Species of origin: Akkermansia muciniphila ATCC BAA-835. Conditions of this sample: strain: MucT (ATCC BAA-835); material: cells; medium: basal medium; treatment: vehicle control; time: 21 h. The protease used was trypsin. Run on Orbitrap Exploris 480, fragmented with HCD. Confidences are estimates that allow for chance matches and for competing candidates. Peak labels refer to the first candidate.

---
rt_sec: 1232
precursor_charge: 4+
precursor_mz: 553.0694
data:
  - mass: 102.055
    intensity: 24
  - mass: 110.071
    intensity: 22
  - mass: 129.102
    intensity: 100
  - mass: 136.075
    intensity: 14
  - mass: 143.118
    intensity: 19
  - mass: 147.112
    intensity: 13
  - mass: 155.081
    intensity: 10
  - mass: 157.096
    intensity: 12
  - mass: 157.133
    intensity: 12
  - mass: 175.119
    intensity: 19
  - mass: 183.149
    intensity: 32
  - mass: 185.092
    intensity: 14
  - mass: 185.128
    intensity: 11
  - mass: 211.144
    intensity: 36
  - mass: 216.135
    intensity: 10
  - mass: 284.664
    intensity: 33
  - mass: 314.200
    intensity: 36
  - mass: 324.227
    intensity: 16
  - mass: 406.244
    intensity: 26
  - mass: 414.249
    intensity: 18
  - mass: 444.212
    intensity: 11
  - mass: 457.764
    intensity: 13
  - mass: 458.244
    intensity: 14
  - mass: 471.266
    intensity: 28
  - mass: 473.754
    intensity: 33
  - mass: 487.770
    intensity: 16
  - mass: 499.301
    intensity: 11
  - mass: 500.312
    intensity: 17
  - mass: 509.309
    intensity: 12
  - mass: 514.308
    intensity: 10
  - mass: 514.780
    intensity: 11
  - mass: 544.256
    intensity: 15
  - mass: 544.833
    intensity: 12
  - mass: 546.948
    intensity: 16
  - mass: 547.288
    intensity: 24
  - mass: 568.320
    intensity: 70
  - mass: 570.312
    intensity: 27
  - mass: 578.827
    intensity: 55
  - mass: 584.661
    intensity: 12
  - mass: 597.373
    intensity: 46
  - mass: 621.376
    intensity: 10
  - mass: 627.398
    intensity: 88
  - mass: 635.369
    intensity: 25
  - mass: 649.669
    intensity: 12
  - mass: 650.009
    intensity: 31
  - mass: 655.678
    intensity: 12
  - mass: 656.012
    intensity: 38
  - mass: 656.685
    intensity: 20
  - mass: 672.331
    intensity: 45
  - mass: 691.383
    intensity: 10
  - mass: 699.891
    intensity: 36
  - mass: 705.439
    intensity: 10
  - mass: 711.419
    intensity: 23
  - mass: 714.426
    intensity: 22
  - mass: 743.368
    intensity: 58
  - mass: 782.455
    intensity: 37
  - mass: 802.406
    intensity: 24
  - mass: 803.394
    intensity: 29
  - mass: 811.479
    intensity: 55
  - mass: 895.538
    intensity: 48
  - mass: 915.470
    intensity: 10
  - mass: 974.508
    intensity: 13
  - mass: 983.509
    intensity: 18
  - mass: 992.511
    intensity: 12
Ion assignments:
102.06 → immonium E
110.07 → immonium H
129.10 → y(1)-H2O
147.11 → y(1)
314.20 → y(5) 2+
406.24 → y(7) 2+
457.76 → b(8) 2+
514.31 → b(9) 2+
570.31 → b(10)-NH3 2+
578.83 → b(10) 2+
627.40 → y(5)
635.37 → b(11) 2+
691.38 → b(12)-NH3 2+
699.89 → b(12) 2+
714.43 → y(6)
811.48 → y(7)
Assignment: KLALVHDHIEIEPSPIRNK
Probability: 99%
Mods: none | Molecular formula: C99H165N29O28 | Monoisotopic mass: 2208.2379 Da | Intensity explained: 35% | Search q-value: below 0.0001 | From protein: DNA-directed RNA polymerase subunit beta (rpoB, B2UQY2) | Taxon: Akkermansia muciniphila | Observed mass: 2208.248 Da